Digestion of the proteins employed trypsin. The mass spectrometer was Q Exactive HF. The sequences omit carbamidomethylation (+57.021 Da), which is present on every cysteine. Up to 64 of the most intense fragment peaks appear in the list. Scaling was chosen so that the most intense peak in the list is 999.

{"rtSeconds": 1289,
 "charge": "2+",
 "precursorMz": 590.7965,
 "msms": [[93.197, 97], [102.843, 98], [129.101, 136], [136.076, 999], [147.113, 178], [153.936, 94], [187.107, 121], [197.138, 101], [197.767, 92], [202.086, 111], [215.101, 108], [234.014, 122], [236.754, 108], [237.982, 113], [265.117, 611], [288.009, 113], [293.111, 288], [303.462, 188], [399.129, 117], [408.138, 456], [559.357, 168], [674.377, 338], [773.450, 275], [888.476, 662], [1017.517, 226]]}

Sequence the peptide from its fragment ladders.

Precursor m/z 590.7965, charge 2+, neutral mass 1179.578 Da.

y ions in order from the C-terminus, measured from water plus a proton (19.018):
y1 147.113: +128.095 = K
y 559.357: +412.244 = an open gap
y 674.377: +115.020 = D
y 773.450: +99.073 = V
y 888.476: +115.026 = D
y 1017.517: +129.041 = E
What is left from the last y ion to MH+: 163.07 = Y

b series from the N-terminal end, starting value H+ (1.007):
b2 293.111: +292.104 = maybe E + Y; order not shown
b3 408.138: +115.027 = D

That gives YEDVD[gap 412.244]K; these steps do not settle the rest.

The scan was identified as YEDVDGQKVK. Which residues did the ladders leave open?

412.244 = GQKV (calculated 412.243)
Its calculated mass is 1179.577 Da, and the precursor gives 1179.578.

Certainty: firm
What each peak is:
136.076 → immonium Y
888.476 → y8
265.117 → a2
408.138 → b3
674.377 → y6
293.111 → b2
773.450 → y7
1017.517 → y9
147.113 → y1
559.357 → y5
129.101 → y1-H2O
187.107 → int. DV-CO
215.101 → int. DV